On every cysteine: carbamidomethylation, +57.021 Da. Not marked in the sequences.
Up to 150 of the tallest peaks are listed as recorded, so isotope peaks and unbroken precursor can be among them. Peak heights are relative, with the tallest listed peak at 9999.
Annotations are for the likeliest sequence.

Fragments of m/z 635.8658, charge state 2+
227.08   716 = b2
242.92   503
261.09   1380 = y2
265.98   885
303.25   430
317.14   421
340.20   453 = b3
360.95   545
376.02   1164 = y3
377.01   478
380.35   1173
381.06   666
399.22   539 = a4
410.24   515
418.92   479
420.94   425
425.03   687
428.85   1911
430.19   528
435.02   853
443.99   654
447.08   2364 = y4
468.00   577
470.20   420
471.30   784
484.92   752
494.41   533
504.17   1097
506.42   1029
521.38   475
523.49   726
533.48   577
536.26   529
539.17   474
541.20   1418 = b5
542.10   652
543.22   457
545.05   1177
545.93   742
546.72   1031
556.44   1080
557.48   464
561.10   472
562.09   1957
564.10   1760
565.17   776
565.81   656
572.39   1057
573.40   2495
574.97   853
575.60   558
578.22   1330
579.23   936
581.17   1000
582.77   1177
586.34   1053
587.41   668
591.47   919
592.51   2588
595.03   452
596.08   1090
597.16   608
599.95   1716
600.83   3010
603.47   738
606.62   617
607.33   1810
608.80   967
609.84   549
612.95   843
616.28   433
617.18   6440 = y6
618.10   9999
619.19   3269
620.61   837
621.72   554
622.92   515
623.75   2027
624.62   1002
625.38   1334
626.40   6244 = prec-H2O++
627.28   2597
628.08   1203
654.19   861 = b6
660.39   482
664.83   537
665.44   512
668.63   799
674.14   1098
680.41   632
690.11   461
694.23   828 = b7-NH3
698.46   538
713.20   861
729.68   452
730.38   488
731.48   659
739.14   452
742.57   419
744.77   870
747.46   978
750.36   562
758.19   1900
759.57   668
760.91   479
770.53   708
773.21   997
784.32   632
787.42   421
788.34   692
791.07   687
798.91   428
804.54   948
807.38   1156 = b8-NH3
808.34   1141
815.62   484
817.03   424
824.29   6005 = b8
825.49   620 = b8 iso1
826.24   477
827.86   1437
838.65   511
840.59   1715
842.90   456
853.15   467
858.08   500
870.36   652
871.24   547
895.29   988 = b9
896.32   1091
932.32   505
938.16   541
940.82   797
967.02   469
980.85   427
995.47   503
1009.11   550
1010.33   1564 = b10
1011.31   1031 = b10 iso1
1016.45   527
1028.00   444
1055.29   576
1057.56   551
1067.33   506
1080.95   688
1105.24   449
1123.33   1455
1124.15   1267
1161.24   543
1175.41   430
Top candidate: IIISNLGIADLE
Estimated confidence: 0.99
Next best: none in contention
Modifications: none; Formula: C57H99N13O19; Error: -0.8 ppm; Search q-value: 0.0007; Precursor neutral mass: 1269.717 Da; Residues the ladder does not order: S4-N5, G7-I8, L11-E12

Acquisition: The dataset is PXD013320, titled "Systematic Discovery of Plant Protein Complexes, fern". Organism: Ceratopteris richardii. Experimental condition: run type: fraction series; material: frond extract; extract: native extract, size exclusion chromatography. The digestion used trypsin. The peptides were measured on Orbitrap Fusion. Fragment m/z values are accurate only to about 0.5.